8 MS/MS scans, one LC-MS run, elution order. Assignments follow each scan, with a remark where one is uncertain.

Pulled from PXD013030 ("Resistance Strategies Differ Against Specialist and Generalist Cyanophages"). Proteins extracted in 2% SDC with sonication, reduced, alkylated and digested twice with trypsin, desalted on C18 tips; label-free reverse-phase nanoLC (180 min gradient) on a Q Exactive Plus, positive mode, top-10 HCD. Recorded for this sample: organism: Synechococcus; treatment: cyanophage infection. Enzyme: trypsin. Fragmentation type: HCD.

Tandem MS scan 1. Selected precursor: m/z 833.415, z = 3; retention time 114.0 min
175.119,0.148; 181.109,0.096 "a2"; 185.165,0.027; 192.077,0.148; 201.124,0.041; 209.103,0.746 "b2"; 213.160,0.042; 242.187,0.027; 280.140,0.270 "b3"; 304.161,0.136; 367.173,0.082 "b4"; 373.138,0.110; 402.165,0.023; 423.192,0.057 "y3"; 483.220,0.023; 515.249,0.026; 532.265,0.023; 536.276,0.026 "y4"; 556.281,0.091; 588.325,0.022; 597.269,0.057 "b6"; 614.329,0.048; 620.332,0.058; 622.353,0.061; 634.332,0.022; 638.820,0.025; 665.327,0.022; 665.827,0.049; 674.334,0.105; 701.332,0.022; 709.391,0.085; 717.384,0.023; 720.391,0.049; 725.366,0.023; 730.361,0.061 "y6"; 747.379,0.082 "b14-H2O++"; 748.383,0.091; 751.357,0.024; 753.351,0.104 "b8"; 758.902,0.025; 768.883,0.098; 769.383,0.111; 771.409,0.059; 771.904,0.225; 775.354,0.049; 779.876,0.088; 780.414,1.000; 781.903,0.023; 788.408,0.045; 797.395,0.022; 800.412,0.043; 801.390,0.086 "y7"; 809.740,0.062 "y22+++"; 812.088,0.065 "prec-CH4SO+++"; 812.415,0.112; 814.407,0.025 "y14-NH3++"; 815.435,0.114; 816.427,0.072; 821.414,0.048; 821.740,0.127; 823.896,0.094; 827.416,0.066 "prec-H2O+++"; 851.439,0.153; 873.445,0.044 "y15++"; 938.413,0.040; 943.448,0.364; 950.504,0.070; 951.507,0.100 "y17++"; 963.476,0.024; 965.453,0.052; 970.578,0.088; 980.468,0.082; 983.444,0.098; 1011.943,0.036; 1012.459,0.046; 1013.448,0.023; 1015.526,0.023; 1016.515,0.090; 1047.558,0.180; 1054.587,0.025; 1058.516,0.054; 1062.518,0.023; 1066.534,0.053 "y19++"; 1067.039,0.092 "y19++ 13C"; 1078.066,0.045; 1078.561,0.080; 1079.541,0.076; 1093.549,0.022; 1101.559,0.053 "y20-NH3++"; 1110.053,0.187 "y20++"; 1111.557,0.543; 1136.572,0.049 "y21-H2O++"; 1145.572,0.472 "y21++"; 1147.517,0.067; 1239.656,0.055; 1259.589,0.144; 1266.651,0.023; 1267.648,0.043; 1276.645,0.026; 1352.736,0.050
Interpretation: AHASTEGVTK(cm)FLNPSVAGHLM(ox)EK
Posterior probability: 25%
Precursor neutral mass: 2497.223 Da

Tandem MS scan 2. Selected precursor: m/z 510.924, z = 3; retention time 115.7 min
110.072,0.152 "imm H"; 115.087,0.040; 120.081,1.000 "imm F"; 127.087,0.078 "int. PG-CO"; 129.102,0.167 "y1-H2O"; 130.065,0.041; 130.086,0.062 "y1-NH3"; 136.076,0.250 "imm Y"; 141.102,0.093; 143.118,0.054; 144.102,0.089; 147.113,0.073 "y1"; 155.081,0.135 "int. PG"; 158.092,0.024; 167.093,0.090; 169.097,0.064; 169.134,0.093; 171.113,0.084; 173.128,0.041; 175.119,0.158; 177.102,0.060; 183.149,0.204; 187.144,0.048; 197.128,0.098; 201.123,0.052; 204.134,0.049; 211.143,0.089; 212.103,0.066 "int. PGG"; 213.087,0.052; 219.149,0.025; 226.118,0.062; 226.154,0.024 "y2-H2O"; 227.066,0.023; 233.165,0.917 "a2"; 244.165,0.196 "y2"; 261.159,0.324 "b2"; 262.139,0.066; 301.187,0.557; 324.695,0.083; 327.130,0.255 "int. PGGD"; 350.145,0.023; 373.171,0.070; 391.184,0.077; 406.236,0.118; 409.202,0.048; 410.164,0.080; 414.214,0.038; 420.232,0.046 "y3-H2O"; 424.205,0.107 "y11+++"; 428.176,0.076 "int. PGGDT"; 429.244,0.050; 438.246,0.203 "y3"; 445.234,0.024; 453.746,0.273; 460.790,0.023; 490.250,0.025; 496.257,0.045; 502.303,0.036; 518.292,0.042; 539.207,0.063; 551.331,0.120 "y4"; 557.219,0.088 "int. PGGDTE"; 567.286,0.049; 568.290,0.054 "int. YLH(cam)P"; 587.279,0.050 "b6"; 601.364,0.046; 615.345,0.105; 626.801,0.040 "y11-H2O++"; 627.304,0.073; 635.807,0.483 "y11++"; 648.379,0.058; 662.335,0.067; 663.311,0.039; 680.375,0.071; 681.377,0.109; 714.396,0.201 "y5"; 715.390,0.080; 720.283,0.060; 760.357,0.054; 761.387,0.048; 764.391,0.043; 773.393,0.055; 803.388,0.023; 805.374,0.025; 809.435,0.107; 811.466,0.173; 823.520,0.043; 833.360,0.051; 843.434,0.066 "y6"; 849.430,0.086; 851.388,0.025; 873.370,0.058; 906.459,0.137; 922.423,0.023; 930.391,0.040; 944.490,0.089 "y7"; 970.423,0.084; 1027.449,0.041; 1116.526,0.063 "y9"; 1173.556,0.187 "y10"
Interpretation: IFPGGDTEYLH(cam)PK
Posterior probability: 75%
Precursor neutral mass: 1529.750 Da

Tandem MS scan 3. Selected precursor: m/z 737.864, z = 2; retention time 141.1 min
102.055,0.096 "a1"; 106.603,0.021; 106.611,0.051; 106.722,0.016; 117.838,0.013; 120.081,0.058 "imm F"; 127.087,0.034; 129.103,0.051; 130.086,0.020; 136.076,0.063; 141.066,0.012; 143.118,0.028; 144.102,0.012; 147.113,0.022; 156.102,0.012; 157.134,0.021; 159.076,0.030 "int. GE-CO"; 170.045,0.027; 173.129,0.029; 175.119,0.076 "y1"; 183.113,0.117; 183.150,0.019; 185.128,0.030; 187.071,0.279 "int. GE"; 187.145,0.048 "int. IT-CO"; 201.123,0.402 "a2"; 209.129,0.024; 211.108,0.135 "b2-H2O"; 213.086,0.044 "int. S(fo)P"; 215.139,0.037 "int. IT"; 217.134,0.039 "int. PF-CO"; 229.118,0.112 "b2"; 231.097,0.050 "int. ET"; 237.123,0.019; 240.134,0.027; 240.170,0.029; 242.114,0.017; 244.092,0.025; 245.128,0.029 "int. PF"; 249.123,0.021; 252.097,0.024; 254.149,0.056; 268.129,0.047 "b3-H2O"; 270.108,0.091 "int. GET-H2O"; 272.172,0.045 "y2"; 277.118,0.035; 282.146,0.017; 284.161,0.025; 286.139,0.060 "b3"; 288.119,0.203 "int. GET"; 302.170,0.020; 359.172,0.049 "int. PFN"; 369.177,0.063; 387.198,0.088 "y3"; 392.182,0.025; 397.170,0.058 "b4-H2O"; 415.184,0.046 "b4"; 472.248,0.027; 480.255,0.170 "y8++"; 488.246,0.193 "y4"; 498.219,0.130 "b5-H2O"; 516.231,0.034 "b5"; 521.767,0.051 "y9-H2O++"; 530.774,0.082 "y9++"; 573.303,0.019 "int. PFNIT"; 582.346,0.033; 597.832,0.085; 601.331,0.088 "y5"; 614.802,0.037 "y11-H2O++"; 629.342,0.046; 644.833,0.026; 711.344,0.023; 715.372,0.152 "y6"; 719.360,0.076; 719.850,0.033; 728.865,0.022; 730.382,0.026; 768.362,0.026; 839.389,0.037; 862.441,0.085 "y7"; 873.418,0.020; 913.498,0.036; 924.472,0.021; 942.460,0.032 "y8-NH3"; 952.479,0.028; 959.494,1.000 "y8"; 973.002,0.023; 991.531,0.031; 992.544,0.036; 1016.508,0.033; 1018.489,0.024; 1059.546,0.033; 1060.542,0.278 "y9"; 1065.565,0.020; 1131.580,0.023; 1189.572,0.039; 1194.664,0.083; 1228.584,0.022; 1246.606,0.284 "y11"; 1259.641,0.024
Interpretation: EVGETPFNITS(fo)PR
Posterior probability: 90%
Bonds covered: 11 of 12
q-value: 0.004
Precursor neutral mass: 1473.713 Da

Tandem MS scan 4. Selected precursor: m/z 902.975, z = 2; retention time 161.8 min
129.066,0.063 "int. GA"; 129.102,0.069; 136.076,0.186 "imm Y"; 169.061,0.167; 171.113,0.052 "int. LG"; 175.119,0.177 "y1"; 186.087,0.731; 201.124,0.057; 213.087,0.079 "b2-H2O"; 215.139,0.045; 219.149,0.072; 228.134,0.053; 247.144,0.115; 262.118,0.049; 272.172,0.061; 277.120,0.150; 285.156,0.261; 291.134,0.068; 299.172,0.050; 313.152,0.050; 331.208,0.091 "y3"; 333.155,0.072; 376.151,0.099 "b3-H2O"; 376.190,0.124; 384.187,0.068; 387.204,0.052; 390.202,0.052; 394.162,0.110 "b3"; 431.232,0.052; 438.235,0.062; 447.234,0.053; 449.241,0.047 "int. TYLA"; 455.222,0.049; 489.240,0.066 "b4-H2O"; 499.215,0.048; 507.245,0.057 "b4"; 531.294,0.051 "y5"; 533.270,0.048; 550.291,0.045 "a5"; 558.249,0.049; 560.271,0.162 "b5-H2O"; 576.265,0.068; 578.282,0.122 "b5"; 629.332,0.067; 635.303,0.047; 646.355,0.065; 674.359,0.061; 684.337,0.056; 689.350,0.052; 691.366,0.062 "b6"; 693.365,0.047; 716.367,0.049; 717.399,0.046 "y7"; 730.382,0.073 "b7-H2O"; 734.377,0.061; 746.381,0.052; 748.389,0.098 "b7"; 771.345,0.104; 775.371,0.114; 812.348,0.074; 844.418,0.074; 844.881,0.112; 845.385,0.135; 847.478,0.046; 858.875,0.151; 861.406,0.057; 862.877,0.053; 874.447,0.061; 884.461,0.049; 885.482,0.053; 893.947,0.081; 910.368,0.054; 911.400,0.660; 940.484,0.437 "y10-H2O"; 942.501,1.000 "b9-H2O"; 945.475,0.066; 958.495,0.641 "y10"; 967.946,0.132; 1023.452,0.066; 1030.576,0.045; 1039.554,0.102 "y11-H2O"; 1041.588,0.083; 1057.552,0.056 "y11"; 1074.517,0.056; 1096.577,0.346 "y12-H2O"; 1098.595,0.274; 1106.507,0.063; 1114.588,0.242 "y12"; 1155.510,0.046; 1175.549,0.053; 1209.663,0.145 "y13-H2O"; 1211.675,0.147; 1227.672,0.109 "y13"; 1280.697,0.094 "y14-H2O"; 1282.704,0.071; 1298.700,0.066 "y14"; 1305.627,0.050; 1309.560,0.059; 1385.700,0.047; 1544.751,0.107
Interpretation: ETYLALGVP(ox)GASVAEGVR
Posterior probability: 65%
Precursor neutral mass: 1803.935 Da

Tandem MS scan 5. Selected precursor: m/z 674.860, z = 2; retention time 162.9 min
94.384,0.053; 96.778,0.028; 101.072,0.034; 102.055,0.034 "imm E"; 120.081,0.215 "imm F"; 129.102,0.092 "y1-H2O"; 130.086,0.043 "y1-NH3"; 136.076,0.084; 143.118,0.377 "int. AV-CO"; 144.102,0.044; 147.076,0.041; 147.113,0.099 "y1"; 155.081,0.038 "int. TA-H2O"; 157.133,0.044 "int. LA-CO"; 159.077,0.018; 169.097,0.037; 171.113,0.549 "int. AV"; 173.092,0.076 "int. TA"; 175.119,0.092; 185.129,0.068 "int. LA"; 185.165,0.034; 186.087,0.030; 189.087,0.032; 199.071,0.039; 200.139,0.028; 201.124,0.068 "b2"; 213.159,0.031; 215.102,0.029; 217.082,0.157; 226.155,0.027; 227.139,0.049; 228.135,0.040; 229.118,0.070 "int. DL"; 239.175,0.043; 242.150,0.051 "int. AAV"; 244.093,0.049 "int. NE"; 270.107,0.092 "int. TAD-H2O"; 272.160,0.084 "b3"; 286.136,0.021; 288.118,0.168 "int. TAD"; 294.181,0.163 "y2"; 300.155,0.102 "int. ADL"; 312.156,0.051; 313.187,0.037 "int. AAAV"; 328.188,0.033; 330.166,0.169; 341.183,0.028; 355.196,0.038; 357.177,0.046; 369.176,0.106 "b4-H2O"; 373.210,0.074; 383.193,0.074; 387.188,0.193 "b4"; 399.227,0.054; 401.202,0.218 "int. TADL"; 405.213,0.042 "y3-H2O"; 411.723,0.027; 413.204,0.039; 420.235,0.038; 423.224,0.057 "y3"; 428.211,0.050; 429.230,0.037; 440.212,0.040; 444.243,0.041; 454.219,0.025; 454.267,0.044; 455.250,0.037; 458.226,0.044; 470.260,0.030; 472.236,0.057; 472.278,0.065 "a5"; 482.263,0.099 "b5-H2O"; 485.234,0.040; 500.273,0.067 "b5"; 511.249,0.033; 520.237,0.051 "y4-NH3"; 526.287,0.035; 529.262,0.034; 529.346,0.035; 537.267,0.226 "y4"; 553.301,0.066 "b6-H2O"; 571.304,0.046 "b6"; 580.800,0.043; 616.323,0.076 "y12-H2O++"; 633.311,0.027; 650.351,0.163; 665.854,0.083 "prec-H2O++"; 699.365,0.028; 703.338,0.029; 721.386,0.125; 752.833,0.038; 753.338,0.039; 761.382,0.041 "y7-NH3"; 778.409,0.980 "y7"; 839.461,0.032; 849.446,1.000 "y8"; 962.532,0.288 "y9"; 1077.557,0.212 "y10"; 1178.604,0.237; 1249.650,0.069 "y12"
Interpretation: VTADLAAAVNEFK
Posterior probability: 99%
Bonds covered: 10 of 12
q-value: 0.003
Precursor neutral mass: 1347.705 Da
Specificity: one end was not made by the enzyme

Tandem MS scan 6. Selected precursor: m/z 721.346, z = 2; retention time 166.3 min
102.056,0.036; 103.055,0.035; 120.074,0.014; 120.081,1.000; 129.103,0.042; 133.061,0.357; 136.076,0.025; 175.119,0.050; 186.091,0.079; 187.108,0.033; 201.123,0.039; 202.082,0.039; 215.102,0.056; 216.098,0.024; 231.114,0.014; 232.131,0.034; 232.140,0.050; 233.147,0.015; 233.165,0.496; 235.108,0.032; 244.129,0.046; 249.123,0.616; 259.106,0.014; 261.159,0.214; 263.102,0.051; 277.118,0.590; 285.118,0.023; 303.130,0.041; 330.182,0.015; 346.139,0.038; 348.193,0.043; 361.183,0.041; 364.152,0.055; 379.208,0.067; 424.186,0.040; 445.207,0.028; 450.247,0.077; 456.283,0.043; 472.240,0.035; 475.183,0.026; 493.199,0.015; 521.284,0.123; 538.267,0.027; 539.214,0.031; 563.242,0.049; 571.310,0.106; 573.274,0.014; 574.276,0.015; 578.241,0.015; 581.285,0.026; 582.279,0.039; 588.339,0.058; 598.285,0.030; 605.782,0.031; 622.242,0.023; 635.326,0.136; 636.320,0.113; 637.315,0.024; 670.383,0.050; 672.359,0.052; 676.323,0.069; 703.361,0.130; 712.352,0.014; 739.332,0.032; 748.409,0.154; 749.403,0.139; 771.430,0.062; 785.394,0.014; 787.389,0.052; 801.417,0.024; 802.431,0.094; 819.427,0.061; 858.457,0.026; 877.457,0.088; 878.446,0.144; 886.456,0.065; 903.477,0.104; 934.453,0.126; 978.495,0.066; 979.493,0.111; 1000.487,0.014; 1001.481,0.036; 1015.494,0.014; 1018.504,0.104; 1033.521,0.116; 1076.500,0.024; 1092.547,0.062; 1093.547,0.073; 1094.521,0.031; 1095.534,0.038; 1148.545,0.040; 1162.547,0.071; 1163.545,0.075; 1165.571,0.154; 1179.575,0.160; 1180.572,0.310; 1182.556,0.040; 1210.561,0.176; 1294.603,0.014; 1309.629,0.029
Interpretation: unassigned
Precursor neutral mass: 1440.677 Da

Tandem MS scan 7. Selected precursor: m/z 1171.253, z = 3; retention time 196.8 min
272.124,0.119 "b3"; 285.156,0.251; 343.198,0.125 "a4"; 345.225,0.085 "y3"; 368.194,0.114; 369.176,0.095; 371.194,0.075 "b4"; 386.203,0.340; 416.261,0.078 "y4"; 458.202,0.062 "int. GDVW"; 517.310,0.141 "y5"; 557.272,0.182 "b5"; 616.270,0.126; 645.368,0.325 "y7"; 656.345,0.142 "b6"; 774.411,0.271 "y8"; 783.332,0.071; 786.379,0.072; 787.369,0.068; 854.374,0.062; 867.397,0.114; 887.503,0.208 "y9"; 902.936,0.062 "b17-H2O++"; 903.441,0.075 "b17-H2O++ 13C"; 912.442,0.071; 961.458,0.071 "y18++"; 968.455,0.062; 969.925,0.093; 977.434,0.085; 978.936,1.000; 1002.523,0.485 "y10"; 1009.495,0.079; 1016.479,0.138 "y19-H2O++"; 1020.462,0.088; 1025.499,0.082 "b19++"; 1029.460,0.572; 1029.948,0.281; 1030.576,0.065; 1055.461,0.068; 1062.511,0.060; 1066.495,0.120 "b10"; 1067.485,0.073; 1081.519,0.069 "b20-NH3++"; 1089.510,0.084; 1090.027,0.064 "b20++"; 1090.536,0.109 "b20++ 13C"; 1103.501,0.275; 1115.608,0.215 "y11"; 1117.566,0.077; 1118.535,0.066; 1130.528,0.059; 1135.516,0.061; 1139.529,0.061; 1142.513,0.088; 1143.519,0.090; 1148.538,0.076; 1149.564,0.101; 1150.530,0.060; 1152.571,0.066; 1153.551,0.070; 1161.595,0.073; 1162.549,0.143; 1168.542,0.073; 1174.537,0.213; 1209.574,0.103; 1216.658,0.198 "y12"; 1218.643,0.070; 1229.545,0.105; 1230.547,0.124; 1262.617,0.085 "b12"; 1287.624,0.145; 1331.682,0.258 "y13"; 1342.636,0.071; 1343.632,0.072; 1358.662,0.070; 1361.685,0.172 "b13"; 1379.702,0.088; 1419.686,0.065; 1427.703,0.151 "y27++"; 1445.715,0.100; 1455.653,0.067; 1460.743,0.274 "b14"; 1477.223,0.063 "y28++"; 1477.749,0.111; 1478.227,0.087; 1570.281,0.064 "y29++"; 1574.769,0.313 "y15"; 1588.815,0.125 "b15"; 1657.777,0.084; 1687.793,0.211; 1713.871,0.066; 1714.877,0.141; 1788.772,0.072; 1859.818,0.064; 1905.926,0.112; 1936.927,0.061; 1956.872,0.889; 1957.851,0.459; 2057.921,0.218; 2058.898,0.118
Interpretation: VGDVWVGSEHPVVVQSM(ox)INEDTLDIEGATAGIR isolated at M+2
Posterior probability: 99%
Bonds covered: 21 of 32
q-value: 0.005
Precursor neutral mass: 3510.737 Da (M+2 peak)

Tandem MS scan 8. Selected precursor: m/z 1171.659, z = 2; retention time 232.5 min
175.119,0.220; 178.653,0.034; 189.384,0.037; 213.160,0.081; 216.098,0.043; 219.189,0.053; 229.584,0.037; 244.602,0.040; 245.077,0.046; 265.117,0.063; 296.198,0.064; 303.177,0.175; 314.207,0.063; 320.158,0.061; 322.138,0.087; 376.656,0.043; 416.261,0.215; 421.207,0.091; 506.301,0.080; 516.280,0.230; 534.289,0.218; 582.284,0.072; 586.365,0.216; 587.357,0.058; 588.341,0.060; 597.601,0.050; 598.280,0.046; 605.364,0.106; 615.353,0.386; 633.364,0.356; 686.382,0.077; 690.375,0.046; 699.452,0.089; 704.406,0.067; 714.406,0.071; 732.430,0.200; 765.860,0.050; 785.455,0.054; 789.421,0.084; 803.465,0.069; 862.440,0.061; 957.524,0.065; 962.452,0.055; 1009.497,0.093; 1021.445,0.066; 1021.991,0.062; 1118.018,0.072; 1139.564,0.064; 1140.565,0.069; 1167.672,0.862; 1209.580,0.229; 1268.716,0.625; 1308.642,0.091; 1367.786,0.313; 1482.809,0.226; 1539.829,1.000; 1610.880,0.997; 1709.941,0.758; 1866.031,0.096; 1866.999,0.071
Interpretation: not identified
Precursor neutral mass: 2341.303 Da